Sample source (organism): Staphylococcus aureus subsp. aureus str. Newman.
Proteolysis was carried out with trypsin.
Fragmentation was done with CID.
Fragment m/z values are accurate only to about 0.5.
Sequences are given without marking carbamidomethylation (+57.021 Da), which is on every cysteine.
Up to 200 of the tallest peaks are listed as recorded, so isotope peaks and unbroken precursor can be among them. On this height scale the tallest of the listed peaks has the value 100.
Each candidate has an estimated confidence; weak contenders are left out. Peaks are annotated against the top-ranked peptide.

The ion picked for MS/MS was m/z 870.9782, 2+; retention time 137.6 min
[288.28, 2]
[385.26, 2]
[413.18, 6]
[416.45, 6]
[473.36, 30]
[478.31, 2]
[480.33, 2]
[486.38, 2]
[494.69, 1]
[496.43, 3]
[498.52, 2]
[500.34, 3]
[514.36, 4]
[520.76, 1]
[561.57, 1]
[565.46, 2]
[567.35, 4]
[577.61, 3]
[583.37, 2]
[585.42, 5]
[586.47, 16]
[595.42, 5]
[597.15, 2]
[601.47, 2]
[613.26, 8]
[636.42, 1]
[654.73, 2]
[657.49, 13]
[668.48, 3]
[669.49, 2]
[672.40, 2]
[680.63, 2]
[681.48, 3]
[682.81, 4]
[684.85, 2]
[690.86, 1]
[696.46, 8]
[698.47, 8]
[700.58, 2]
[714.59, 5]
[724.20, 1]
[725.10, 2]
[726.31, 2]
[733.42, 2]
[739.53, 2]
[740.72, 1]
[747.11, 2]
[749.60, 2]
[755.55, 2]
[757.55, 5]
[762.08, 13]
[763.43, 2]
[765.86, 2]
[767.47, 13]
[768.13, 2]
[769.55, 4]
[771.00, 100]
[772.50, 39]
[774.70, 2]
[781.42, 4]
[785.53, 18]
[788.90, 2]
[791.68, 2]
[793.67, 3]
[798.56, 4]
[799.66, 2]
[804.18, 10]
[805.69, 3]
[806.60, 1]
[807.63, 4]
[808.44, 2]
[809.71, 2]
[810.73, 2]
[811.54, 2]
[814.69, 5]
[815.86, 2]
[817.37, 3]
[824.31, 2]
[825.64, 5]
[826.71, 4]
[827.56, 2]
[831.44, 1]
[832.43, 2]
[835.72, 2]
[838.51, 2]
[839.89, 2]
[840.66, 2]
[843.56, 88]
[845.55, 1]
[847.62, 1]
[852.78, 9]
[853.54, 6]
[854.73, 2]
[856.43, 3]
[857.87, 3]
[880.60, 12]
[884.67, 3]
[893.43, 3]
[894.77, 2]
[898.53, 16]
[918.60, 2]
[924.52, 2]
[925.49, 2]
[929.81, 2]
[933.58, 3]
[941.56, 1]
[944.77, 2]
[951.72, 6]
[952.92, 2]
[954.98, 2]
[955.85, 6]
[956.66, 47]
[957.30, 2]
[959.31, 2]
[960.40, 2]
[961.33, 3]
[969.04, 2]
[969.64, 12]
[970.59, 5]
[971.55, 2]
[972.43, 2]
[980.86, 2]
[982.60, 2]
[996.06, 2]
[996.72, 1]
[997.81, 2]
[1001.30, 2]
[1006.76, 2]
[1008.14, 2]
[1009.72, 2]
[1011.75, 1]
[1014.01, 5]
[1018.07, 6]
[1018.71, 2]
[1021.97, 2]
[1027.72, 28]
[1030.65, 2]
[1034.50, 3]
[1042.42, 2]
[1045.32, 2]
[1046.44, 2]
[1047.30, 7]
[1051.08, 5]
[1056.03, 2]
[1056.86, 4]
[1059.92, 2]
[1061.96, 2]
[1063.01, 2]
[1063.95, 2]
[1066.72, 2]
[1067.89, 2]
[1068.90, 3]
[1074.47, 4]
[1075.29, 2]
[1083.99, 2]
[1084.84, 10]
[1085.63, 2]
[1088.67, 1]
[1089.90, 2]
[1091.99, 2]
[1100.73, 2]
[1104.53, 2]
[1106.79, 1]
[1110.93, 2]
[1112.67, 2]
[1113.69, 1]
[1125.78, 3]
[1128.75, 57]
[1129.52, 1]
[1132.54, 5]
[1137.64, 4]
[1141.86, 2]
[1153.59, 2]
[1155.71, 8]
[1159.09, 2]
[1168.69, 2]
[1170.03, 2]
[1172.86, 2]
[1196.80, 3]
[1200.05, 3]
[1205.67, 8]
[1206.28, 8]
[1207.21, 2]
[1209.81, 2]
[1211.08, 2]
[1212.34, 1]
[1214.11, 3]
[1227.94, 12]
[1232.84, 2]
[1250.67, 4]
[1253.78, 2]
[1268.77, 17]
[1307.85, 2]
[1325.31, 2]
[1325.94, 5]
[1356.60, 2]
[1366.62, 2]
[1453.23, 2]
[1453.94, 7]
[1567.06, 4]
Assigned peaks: y2 +LR at 288.28, y3 +Q at 416.45, y4 +G at 473.36, y5 +L at 586.47, y6 +A at 657.49, y7 +D at 772.50, y8 +A at 843.56, y9 +I at 956.66, y10 +A at 1027.72, y11 +T at 1128.75, y12 +V at 1227.94, y15^2 +PSE at 771.00, b5 at 514.36, b6 +V at 613.26, b7 +T at 714.59, b8 +A at 785.53, b9 +I at 898.53, b10 +A at 969.64, b11 +D at 1084.84, b12 +A at 1155.71, b13 +L at 1268.77, b14 +G at 1325.94, b15 +Q at 1453.94, b16 +L at 1567.06, y7-NH3 at 755.55, y8-H2O at 825.64, y15-H2O^2 at 762.08, b5-H2O at 496.43, b6-H2O at 595.42, b7-H2O at 696.46, b8-H2O at 767.47, b9-H2O at 880.60, b11-H2O at 1066.72, b12-H2O at 1137.64, b13-H2O at 1250.67, a6 at 585.42, a8 at 757.55, b10 iso1 at 970.59
Assignment: LSPSEVTAIADALGQLR
Confidence: secure, 99%
Modified residues: none
Elemental formula: C75H129N21O26
Calculated monoisotopic mass: 1739.9418 Da
Error: +0.0 ppm
Bonds covered: 13 of 16
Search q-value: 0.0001
From protein: UPF0435 protein SAV1880 (SAV1880, Q99T01)
Position in protein: 50-66